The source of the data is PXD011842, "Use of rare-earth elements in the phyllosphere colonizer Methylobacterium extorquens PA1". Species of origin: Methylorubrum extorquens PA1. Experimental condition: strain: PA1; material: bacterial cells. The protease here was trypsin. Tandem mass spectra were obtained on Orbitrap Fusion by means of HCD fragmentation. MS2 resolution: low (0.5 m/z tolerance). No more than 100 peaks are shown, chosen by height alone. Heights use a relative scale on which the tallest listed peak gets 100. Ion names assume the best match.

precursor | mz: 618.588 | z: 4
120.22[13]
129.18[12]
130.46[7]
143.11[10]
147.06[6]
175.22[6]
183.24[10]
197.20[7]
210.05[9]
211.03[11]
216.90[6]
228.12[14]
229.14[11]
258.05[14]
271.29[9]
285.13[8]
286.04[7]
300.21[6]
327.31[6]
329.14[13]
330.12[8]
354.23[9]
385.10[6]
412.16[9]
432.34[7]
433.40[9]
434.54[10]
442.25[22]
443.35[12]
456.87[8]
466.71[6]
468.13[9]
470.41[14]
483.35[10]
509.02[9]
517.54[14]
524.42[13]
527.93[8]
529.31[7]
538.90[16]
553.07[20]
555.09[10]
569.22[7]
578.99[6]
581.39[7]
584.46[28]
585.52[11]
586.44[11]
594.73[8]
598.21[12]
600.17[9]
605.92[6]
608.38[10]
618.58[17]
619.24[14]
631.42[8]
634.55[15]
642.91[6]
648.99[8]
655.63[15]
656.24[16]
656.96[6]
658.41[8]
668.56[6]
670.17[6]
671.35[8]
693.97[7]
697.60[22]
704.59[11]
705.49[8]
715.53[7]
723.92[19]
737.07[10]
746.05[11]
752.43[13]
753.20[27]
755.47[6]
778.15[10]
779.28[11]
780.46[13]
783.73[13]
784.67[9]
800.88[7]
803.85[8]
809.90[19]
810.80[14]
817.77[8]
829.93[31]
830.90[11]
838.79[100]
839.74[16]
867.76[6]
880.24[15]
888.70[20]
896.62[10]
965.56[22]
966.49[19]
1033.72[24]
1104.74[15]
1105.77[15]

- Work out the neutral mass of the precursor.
  Subtract 1.00728 from the m/z and multiply the result by 4: 2470.323 Da.

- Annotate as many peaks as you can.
  175.22 = y1, 329.14 = y3, 442.25 = y4, 668.56 = y6, 783.73 = y7, 896.62 = y8, 1033.72 = y9, 517.54 = y9^2, 1104.74 = y10, 553.07 = y10^2, 723.92 = y13^2, 752.43 = y14^2, 838.79 = y16^2, 228.12 = b2, 327.31 = b3, 584.46 = b6, 697.60 = b7, 829.93 = y16-H2O^2 or y16-NH3^2, 585.52 = b6 iso1

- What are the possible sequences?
  VQVGEALVGDGNEVAHIDLIIGPR - 99%